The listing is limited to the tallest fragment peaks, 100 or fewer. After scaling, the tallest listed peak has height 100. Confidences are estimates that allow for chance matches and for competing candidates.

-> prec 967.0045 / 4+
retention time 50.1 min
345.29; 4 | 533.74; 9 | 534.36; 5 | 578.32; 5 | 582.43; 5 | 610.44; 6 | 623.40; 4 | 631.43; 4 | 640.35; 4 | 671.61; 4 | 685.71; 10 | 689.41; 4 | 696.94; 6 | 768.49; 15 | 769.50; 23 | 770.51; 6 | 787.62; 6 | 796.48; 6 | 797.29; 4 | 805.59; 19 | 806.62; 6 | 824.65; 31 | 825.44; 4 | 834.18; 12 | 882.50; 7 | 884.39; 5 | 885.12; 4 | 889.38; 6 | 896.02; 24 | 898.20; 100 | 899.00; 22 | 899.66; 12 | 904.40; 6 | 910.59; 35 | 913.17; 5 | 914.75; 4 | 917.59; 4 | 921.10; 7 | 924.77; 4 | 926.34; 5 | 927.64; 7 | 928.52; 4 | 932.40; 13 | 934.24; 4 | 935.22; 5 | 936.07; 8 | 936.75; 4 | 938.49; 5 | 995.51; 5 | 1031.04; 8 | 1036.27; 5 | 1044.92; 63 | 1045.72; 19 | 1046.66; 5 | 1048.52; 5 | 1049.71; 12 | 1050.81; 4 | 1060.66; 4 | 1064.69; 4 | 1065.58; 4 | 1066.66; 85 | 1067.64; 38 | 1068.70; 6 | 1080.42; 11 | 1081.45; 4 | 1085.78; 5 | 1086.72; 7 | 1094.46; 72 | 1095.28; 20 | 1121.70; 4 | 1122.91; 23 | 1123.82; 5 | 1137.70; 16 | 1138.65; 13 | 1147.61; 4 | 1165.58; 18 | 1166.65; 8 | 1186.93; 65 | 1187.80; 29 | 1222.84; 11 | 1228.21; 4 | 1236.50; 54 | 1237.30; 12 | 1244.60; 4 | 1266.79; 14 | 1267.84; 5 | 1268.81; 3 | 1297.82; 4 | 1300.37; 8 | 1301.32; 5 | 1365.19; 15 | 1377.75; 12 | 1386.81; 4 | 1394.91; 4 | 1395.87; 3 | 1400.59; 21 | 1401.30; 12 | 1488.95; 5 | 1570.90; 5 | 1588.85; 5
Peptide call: [Formyl]-TNRPLPPPPSQRPAEQPPVVGQVQEAPSIGLNNSHK
Certainty: less likely, 35%
Alternative assignments: T[Formyl]NRPLPPPPSQRPAEQPPVVGQVQEAPSIGLNNSHK - less likely, 10%; another sequence or form - about even, 55%
Positional isomers that this scan does not fully resolve.
Assignments for the first candidate:
- 533.74: y10++
- 610.44: b5
- 685.71: b12++
- 689.41: b6-H2O
- 769.50: y7
- 770.51: y7 13C
- 824.65: b23+++
- 834.18: b15++
- 882.50: y8
- 898.20: b16++
- 910.59: b25+++
- 1044.92: b19++
- 1049.71: y10-NH3
- 1050.81: y10-NH3 13C
- 1066.66: y10
- 1067.64: y10 13C
- 1094.46: b20++
- 1122.91: b21++
- 1137.70: y11
- 1138.65: y11 13C
- 1186.93: b22++
- 1236.50: b23++
- 1266.79: y12
- 1267.84: y12 13C
- 1300.37: b24++
- 1365.19: b25++
- 1377.75: y13-NH3
- 1394.91: y13
- 1395.87: y13 13C
- 1400.59: b26++

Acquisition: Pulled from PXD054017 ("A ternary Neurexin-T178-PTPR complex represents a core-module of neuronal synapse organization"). The study covers Mus musculus and Rattus norvegicus. Conditions of this sample: material: brain membrane fraction; treatment: affinity purification with anti-RTN4R; method: Orbitrap Elite, CID top10. Enzymatic digestion was performed using trypsin. Low-resolution MS/MS; allow 0.5 m/z on fragment masses.